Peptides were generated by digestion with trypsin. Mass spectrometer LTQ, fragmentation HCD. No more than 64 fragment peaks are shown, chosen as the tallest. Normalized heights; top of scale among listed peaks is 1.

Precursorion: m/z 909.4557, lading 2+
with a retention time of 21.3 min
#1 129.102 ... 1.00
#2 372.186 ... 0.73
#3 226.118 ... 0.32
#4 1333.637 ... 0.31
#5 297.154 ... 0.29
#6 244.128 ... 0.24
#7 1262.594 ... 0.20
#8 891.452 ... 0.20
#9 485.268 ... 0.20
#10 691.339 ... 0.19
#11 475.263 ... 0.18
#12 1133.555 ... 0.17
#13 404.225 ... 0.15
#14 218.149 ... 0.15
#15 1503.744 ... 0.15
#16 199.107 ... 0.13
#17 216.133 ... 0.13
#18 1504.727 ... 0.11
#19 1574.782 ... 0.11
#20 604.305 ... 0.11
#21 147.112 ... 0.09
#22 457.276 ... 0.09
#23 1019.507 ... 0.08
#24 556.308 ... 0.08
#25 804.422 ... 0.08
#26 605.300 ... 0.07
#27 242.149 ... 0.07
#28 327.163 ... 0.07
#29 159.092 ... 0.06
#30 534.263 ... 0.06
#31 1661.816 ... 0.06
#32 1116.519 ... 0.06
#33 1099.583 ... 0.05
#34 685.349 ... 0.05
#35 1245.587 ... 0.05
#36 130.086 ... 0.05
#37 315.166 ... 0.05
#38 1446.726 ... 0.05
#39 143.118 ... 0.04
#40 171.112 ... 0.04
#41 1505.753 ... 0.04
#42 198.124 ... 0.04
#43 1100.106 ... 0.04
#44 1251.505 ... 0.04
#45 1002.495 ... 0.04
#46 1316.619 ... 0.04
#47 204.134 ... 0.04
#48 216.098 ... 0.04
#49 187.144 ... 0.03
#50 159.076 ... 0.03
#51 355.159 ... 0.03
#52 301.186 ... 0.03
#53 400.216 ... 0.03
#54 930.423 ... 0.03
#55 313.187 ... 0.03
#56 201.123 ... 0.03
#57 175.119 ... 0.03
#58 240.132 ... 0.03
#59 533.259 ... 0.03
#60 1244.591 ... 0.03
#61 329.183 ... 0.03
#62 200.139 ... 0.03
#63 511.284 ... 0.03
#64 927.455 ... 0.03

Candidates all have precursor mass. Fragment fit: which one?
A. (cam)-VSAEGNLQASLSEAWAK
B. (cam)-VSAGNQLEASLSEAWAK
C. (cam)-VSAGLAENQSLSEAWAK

It is C, (cam)-VSAGLAENQSLSEAWAK. Compare the matched b and y ions: 14 for A, 16 for B and 23 for C.

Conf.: 0.85
Labelled peaks:
147.11 y1
218.15 y2
404.23 y3
475.26 y4
604.31 y5
691.34 y6
804.42 y7
891.45 y8
1019.51 y9
1133.56 y10
1262.59 y11
1333.64 y12
1446.73 y13
1503.74 y14
1574.78 y15
1661.82 y16
244.13 b2
315.17 b3
372.19 b4
485.27 b5
556.31 b6
685.35 b7
927.46 b9
130.09 y1-NH3
200.14 y2-H2O
201.12 y2-NH3
1002.50 y9-NH3
1116.52 y10-NH3
1244.59 y11-H2O
1245.59 y11-NH3
1316.62 y12-NH3
226.12 b2-H2O
297.15 b3-H2O
129.10 a1
216.13 a2
457.28 a5
143.12 int GL-CO
159.08 int SA
171.11 int GL
216.10 int QS
242.15 int AGL
313.19 int AGLA
329.18 int QSL
159.09 immonium W